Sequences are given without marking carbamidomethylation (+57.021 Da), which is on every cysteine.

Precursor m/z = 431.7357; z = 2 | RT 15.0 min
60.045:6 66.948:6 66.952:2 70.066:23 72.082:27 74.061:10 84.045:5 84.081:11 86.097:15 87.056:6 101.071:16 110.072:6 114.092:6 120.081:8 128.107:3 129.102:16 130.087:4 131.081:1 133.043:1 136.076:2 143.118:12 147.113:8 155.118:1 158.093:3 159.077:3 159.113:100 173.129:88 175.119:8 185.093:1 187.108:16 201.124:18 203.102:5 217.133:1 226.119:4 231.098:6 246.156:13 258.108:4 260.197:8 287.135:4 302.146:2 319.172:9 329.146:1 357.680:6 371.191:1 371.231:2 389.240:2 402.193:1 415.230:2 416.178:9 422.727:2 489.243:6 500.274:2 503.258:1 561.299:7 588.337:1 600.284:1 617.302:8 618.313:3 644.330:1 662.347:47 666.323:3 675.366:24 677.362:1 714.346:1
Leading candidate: TVTELGSR, probability 0.95
Elemental formula: C35H63N11O14 | Monoisotopic mass: 861.4556 Da | Error: +1.4 ppm | Explained intensity: 40% | Cleavages seen: 4 of 7 | Source protein: Pseudouridine synthase (rluB, Q1D5Q2) | Neutral mass: 861.457 Da | Residues the ladder does not order: T1-V2, E4-L5, G6-S7
Peak identities: 173.13 = a2, 662.35 = y6, 72.08 = Imm-V, 201.12 = b2, 86.10 = Imm-L/I, 74.06 = a1, 319.17 = y3, 175.12 = y1, 561.30 = y5, 60.05 = Imm-S, 84.05 = Imm-E-18, 158.09 = y1-17, 302.15 = y3-17, 415.23 = y4-17, 422.73 = parent-18(2+)

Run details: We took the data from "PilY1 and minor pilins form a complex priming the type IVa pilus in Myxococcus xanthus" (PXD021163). Organism: Myxococcus xanthus DK 1622. The sample: strain: DK1622 derivative. The proteins were cleaved with trypsin. Instrument: Q Exactive.